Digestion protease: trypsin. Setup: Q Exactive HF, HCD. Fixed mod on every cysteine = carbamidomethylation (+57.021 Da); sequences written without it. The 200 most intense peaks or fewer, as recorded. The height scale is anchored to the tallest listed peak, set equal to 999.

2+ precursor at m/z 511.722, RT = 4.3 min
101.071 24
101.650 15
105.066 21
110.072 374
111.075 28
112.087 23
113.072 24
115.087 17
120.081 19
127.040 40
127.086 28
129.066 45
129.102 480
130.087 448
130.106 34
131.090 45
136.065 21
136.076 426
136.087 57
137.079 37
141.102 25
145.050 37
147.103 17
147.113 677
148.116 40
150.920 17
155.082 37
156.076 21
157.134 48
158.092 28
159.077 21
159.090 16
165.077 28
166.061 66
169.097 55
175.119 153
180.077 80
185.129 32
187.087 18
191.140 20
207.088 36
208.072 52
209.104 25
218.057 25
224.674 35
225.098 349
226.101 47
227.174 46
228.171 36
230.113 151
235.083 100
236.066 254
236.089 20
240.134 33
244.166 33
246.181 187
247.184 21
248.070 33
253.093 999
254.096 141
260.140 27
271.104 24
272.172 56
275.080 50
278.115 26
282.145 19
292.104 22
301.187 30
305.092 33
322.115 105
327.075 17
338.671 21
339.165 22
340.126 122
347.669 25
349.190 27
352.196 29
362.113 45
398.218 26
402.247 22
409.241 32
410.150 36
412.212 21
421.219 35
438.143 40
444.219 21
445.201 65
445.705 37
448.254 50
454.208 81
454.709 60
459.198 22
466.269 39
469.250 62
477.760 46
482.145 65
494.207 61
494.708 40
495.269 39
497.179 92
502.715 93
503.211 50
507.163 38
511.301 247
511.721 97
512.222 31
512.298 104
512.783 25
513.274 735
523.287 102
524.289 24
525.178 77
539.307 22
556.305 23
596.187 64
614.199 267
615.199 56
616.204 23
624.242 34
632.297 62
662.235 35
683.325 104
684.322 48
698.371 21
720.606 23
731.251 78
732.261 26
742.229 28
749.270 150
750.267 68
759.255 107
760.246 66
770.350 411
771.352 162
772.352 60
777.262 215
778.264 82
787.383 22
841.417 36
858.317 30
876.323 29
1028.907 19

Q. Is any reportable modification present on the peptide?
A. No reportable modification.

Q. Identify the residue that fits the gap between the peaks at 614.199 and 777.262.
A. Difference 163.063, in line with tyrosine (Y) (residue mass 163.063).

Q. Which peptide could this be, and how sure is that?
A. DHSCGGYVK (prob. 0.99)

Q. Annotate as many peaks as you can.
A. 253.093 is b2 | 147.113 is y1 | 129.102 is y1-H2O | 130.087 is y1-NH3 | 136.076 is immonium Y | 770.350 is y7 | 110.072 is immonium H | 225.098 is a2 | 614.199 is b6 | 777.262 is b7 | 246.181 is y2 | 771.352 is y7 13C | 749.270 is a7 | 254.096 is b2 13C | 340.126 is b3 | 759.255 is b7-H2O | 322.115 is b3-H2O | 523.287 is y5 | 235.083 is b2-H2O | 511.721 is prec^2 | 502.715 is prec-H2O^2 | 778.264 is b7 13C | 454.208 is y8^2 | 750.267 is a7 13C | 482.145 is b4-H2O | 445.201 is y8-H2O^2 | 596.187 is b6-H2O | 454.709 is y8^2 13C | 772.352 is y7 13C2 | 615.199 is b6 13C | 448.254 is y4-H2O | 275.080 is int(CGG) | 503.211 is prec-NH3^2 | 226.101 is a2 13C | 362.113 is int(SCGG) | 131.090 is y1-NH3 13C | 148.116 is y1 13C | 438.143 is int(CGGY) | 466.269 is y4 | 137.079 is immonium Y 13C | 445.705 is y8-H2O^2 13C | 228.171 is y2-H2O | 130.106 is y1-H2O 13C | 248.070 is int(SC) | 305.092 is int(SCG) | 409.241 is y3 | 512.222 is prec^2 13C | 858.317 is b8-H2O | 876.323 is b8 | 111.075 is immonium H 13C | 278.115 is int(GGY) | 524.289 is y5 13C | 616.204 is b6 13C2 | 247.184 is y2 13C | 236.089 is b2-H2O 13C

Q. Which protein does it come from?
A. Fungal lipase-type domain-containing protein (CHLRE_09g390615v5, A0A2K3DE56), residues 462 to 470.

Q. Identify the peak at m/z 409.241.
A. The peak at m/z 409.241 is the ion y3, which here means the last 3 residues (YVK), charge 1+.

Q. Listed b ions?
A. b2, b3, b6, b7 and b8.

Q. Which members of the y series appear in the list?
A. y1, y2, y3, y4, y5, y7 and y8.